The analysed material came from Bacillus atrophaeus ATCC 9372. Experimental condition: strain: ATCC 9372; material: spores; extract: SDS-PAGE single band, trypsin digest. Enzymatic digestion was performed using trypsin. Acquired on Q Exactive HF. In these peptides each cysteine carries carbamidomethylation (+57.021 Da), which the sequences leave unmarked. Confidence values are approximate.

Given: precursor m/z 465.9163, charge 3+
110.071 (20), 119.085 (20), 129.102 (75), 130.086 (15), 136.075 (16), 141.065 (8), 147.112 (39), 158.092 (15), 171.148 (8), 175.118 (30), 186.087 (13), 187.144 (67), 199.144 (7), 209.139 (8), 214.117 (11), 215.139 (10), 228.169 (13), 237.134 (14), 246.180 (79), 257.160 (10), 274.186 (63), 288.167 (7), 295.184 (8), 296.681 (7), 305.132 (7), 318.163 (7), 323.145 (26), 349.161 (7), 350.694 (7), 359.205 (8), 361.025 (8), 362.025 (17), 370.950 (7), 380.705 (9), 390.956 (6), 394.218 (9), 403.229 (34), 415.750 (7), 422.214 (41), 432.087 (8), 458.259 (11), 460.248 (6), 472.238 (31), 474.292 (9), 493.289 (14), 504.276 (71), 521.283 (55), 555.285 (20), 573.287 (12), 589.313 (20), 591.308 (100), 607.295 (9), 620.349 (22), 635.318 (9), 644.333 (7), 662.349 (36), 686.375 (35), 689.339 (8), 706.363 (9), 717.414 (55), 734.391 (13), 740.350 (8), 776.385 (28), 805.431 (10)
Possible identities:
- GQHVVVNASTEVR | 99%
Molecular formula: C58H98N20O20; Calculated mass: 1394.7266 Da; Error: +0.3 ppm; Bonds covered: 11 of 12; Protein's organism: Bacillus atrophaeus; Observed mass: 1394.727 Da
Explained peaks: 110.071 immonium H, 158.092 a2, 171.148 int. VV-CO, 175.118 y1, 186.087 b2, 199.144 int. VV, 209.139 int. HV-CO, 214.117 int. VN, 237.134 int. HV, 257.160 y2-NH3, 274.186 y2, 305.132 b3-H2O, 323.145 b3, 394.218 a4, 403.229 y3, 422.214 b4, 493.289 a5, 504.276 y4, 521.283 b5, 591.308 y5, 620.349 b6, 644.333 y6-H2O, 662.349 y6, 734.391 b7, 776.385 y7, 805.431 b8
Probably mixed in: TLKDIDVK, 2+, precursor 466.28. Ions: 147.112 y1, 215.139 b2, 246.180 y2, 458.259 b4, 474.292 y4, 589.313 y5, 717.414 y6